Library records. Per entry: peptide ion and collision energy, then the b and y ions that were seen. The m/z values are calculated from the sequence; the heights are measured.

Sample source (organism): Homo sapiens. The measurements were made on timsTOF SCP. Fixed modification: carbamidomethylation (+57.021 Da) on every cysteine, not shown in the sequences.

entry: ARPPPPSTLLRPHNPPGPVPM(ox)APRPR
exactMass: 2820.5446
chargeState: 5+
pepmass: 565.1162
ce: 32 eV
     mass      Int. Annotation
=============================
  325.198       644        b3
  420.729       999      y7++
  515.806       593     b10++
  518.790       748      y9++
  525.326       619        y4
  547.300       541     y10++
  593.856       612     b11++
  595.827       902     y11++
  596.363       361        y5
  644.353       896     y12++
  710.912       716     b13++
  767.934       574     b14++
  804.436       135        b8
  840.451       612        y7
  896.481       535     y16++
 1093.594       464       y10
 1190.646       458       y11
END

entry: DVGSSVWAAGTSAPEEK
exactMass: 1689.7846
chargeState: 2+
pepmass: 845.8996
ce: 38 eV
     mass      Int. Annotation
=============================
  502.251       614        y4
  545.257       999        b6
  660.320       621        y6
  731.336       708        b7
  761.368       551        y7
  802.373       212        b8
  818.389       456        y8
  873.410       574        b9
  889.426       629        y9
  960.463       732       y10
 1146.543       157       y11
 1245.611       393       y12
END

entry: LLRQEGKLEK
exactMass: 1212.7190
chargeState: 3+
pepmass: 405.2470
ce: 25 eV
     mass      Int. Annotation
=============================
  276.155       299        y2
  383.277       320        b3
  389.239       472        y3
  413.251       213      b7++
  469.793       533      b8++
  494.283       446      y8++
  511.335       375        b4
  517.334       294        y4
  534.314       522      b9++
  550.825       999      y9++
  574.356       330        y5
  640.378       360        b5
  697.399       279        b6
  703.398       380        y6
  825.494       289        b7
  987.558       198        y8
END

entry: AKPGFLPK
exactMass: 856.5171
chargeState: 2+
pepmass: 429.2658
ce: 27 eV
     mass      Int. Annotation
=============================
  244.166       400        y2
  357.250       265        y3
  504.318       186        y4
  561.340       221        y5
  658.392       999        y6
END

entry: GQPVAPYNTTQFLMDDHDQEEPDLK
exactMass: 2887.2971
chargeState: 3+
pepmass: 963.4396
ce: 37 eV
     mass      Int. Annotation
=============================
  260.197       481        y2
  382.208       936        b4
  453.246       999        b5
  472.277       627        y4
  713.362       200        b7
  858.420       545        y7
  958.436       618     b17++
 1218.537       790     y20++
 1225.533       518       y10
 1254.055       599     y21++
 1352.116       844     y23++
END

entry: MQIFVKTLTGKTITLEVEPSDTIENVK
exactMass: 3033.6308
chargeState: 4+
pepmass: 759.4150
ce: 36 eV
     mass      Int. Annotation
=============================
  246.181        60        y2
  260.106       161        b2
  352.203        92      y6++
  360.224       143        y3
  373.190        82        b3
  453.232        82      y8++
  481.281        93      b8++
  489.267       111        y4
  501.759       999      y9++
  520.259       237        b4
  531.804       138      b9++
  566.280       102     y10++
  602.351       293        y5
  619.327       202        b5
  624.363        60     b11++
  674.886        91     b12++
  703.398       123        y6
  731.429        71     b13++
  747.422        68        b6
  781.952        83     b14++
  818.425       187        y7
  838.494       115     b15++
  848.470        82        b7
  903.016       176     b16++
  905.457       158        y8
  952.550       166     b17++
  961.554        73        b8
 1002.510       160        y9
 1017.071        83     b18++
 1037.549        56     y19++
 1062.602        19        b9
 1065.598        83     b19++
 1119.623        69       b10
 1131.553        82       y10
 1166.627        54     b21++
 1230.621        60       y11
 1247.718        38       b11
 1359.664        22       y12
 1461.850        43       b13
END

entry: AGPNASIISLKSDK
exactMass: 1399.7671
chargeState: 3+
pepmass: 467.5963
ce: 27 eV
     mass      Int. Annotation
=============================
  295.679       415      y5++
  340.162       429        b4
  349.172       361        y3
  395.737       444      y7++
  411.199       310        b5
  477.267       465        y4
  495.795       645      y9++
  498.231       162        b6
  531.314       728     y10++
  588.335       570     y11++
  590.351       238        y5
  611.315       317        b7
  636.862       332     y12++
  665.372       216     y13++
  677.383       999        y6
  724.399        32        b8
  790.467       447        y7
  903.551       191        y8
  990.583       339        y9
 1061.620       317       y10
END

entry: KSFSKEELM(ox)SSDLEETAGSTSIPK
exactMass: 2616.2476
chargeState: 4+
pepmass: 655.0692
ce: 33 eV
     mass      Int. Annotation
=============================
  431.237       809      y9++
  444.282       708        y4
  545.329        70        y5
  632.361       341        y6
  689.383       639        y7
  693.316       879     b12++
  707.372       487        b6
  717.852       734     y14++
  749.858       999     b13++
  760.420       600        y8
  814.380       607     b14++
  836.415       765        b7
  861.468       588        y9
  878.901       721     b15++
  949.499        70        b8
  955.949        57     y18++
  990.510       500       y10
END

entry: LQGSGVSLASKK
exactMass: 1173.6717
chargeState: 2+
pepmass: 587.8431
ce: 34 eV
     mass      Int. Annotation
=============================
  242.150       171        b2
  362.240       467        y3
  433.277       527        y4
  443.225       201        b5
  546.361       522        y5
  633.393       999        y6
  732.461       557        y7
  789.483       371        y8
  876.515       467        y9
  933.536       607       y10
 1061.595       100       y11
END

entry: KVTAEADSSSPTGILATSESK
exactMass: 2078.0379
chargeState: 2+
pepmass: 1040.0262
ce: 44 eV
     mass      Int. Annotation
=============================
  529.298       207        b5
  551.267       518        y5
  600.335       311        b6
  622.304       999        y6
  715.362       340        b7
  735.388       170        y7
  889.426       533        b9
  905.494       599        y9
  976.458       674       b10
 1103.594       725       y11
 1190.626       644       y12
 1364.690       548       y14
END

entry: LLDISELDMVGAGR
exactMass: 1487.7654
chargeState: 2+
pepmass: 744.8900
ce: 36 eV
     mass      Int. Annotation
=============================
  342.202       722        b3
  360.199       339        y4
  455.286       990        b4
  459.267       999        y5
  590.308       553        y6
  705.335       375        y7
  818.419       437        y8
  947.461       589        y9
 1034.494       820       y10
END

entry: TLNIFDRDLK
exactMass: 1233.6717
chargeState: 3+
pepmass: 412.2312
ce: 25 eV
     mass      Int. Annotation
=============================
  260.197       999        y2
  329.182       779        b3
  510.777       697      y8++
  531.325       623        y4
  646.352       486        y5
  793.420       724        y6
  860.462       238        b7
  906.504       477        y7
END